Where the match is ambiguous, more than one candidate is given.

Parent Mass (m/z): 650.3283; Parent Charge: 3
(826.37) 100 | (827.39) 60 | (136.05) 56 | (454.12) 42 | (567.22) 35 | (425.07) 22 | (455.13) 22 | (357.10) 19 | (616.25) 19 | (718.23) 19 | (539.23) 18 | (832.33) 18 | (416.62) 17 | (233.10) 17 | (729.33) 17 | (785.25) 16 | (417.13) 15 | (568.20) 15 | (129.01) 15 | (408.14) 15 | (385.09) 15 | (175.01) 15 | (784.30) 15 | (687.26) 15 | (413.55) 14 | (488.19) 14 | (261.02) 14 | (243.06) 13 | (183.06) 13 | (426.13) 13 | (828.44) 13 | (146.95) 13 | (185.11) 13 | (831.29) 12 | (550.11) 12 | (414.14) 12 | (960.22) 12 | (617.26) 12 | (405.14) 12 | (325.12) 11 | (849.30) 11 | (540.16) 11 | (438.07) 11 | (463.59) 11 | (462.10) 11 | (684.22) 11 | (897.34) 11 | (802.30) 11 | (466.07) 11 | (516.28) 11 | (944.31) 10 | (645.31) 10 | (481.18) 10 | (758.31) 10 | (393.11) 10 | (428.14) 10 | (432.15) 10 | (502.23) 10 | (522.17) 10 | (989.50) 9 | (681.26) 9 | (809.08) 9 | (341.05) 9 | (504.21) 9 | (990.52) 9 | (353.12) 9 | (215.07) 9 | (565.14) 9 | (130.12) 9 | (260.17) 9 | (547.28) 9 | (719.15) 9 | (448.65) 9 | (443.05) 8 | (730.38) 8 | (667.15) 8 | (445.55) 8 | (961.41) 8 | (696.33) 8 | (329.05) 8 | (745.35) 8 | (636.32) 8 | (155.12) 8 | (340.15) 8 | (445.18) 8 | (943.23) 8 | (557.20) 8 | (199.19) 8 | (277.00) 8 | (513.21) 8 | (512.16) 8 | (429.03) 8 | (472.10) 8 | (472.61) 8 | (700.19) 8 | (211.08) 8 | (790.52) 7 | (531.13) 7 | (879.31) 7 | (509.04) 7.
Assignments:
826.37 → y7
827.39 → y7 isotope
136.05 → imm(Y)
616.25 → y5
718.23 → b6
832.33 → b7
416.62 → b7 2+
729.33 → y6
129.01 → y1-H2O
146.95 → y1
960.22 → b8
405.14 → b3
502.23 → y4
989.50 → y8
260.17 → y2
719.15 → b6 isotope
730.38 → y6 isotope
667.15 → b11 2+
961.41 → b8 isotope
277.00 → b2
700.19 → b6-H2O
Proposed peptides:
1. M(+15.99)EKPTDNQYPINELLK 99%
PTMs: oxidation on M1 | Elemental formula: C85H137N21O29S | Calculated mass: 1947.9612 Da | Share of listed intensity explained: 32% | Measured neutral mass: 1947.963 Da | Order not shown by the fragments: M1-E2, P4-D6, E13-L14

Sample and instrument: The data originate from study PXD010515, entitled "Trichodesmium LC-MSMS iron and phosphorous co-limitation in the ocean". This sample is of Trichodesmium erythraeum IMS101 origin. Conditions of this sample: strain: IMS101. Protease for the digest: trypsin. Acquisition instrument: Orbitrap Fusion. The fragment scans are low resolution (about ±0.5 m/z).